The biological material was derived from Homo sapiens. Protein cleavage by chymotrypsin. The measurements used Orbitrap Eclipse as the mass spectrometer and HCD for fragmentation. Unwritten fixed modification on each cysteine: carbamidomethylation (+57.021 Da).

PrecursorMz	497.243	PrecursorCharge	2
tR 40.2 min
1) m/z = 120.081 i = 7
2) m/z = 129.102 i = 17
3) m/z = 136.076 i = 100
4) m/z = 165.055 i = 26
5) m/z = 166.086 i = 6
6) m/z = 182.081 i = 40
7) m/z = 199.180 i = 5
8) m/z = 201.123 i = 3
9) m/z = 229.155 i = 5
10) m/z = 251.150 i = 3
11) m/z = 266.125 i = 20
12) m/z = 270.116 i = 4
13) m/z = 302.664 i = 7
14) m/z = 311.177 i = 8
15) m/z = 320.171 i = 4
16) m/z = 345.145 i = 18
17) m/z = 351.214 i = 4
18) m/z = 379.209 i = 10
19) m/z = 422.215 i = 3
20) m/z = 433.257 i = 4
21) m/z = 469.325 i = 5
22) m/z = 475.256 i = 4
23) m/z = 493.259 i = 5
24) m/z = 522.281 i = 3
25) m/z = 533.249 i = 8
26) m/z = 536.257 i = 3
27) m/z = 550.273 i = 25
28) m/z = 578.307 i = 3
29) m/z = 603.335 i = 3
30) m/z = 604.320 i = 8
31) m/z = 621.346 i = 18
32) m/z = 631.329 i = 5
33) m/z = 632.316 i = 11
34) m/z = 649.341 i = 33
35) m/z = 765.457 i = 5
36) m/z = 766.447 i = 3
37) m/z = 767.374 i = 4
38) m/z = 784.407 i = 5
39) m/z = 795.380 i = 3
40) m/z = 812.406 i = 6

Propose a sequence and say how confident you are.
#1 AGHLNGVYY	0.99

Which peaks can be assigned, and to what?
{"imm. Y": 136.076, "y1+": 182.081, "int HL": 251.150, "b3+": 266.125, "y2+": 345.145, "a4+": 351.214, "b4+": 379.209, "int GHLN": 422.215, "a6+": 522.281, "b6-NH3+": 533.249, "b6+": 550.273, "a7+": 621.346, "b7-H2O+": 631.329, "b7-NH3+": 632.316, "b7+": 649.341, "a8+": 784.407, "b8-NH3+": 795.380, "b8+": 812.406}

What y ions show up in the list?
y1 and y2.

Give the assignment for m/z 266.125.
The peak at m/z 266.125 is assigned to b3+, which represents the first 3 residues (AGH), charge 1+.

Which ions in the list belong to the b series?
b3, b4, b6, b7 and b8.